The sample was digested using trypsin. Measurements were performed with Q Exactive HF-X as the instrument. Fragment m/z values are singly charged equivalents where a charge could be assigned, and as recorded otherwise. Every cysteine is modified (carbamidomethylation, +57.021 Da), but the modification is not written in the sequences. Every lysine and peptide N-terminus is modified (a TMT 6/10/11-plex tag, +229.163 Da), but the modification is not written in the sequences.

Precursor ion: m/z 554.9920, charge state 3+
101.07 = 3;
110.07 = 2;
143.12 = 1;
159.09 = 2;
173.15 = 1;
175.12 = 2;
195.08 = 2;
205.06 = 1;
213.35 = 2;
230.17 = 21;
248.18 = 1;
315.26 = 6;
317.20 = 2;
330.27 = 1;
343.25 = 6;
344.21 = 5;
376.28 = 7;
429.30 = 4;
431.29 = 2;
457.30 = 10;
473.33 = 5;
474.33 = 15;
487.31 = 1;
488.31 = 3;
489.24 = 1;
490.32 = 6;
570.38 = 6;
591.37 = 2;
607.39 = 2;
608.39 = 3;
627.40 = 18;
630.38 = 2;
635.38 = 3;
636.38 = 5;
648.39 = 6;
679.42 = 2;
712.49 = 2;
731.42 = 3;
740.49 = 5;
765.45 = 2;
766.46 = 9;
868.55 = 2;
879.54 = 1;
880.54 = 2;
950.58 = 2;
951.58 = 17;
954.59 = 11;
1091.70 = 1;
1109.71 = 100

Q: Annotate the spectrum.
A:
| m/z | ion |
|---|---|
| 376.28 | y(1) |
| 490.32 | y(2) |
| 591.37 | y(3) |
| 648.39 | y(4) |
| 344.21 | b(1) |
| 457.30 | b(2) |
| 570.38 | b(3) |
| 627.40 | b(4) |
| 740.49 | b(5) |
| 868.55 | b(6) |
| 630.38 | y(4)-H2O |
| 731.42 | y(5)-CH4SO |
| 951.58 | b(7)-CH4SO |
| 429.30 | a(2) |
| 712.49 | a(5) |
| 101.07 | Q immonium |
| 230.17 | cleaved tag |

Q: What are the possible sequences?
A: NIIGLQM(ox)GTNK
Confidence: 99%

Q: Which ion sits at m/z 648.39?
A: The ion y(4) accounts for m/z 648.39: the last 4 residues (GTNK), charge 1+.